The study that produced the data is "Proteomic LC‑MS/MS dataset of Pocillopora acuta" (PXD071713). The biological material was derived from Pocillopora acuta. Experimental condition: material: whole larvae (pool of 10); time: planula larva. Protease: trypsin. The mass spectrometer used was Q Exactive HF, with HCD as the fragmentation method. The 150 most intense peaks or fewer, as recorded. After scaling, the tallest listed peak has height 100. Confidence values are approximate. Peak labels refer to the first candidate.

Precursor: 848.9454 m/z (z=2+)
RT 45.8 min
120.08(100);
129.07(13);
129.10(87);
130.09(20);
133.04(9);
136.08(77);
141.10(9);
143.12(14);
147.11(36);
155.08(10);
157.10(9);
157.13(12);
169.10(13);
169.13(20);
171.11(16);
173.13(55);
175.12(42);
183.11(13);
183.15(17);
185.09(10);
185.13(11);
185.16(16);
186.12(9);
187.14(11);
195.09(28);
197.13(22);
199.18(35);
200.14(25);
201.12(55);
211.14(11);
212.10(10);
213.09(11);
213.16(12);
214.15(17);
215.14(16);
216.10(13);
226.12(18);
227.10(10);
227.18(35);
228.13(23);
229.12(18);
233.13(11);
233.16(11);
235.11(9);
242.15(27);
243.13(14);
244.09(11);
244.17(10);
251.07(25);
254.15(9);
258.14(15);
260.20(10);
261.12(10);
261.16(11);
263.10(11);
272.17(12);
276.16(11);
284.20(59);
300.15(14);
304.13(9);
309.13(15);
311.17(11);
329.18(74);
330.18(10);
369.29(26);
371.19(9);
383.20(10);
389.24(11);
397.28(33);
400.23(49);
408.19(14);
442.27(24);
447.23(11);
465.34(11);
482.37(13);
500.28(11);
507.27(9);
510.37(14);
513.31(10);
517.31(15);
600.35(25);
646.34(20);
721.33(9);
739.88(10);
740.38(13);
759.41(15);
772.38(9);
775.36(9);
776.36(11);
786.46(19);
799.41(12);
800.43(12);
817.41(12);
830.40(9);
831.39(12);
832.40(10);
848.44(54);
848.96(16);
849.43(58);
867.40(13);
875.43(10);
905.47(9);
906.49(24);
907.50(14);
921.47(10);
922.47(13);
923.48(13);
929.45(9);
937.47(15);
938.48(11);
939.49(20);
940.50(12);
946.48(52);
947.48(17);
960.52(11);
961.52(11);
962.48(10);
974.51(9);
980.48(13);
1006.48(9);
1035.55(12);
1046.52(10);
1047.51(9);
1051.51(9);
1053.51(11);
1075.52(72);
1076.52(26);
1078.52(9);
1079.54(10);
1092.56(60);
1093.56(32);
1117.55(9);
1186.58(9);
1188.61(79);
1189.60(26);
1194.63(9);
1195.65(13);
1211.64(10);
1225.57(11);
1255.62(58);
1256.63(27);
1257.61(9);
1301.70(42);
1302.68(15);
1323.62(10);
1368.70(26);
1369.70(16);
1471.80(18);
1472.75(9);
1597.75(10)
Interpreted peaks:
147.11 y1
276.16 y2
389.24 y3
517.31 y4
646.34 y5
906.49 y7
1035.55 y8
1092.56 y9
1255.62 y10
1368.70 y11
201.12 b2
329.18 b3
442.27 b4
129.10 y1-H2O
130.09 y1-NH3
258.14 y2-H2O
500.28 y4-NH3
1075.52 y9-NH3
739.88 y12-H2O++
740.38 y12-NH3++
183.11 b2-H2O
311.17 b3-H2O
173.13 a2
371.19 int. LEQ
447.23 int. GEFL
120.08 imm(F)
136.08 imm(Y)
330.18 b3 isotope
907.50 y7 isotope
1076.52 y9-NH3 isotope
1093.56 y9 isotope
1256.63 y10 isotope
1369.70 y11 isotope
Likeliest peptide: SLQLYGEFLEQIEK
Reliability: near certain
Theoretical neutral mass: 1695.8720 Da
Precursor mass error: +2.5 ppm
Bond coverage: 11 of 13
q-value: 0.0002
Protein match: Dystonin (pdam_00009389, A0A3M6TLA7)
Probable co-eluting peptide: LLGLLLEC[+57.0215]SVSLPQR, 2+, precursor 849.49. Ions: y1 175.12, b2 227.18, b3 284.20, b4 397.28, y3 400.23, b5 510.37, y4 513.31, y8 946.48, y10 1188.61, y11 1301.70, y13 1471.80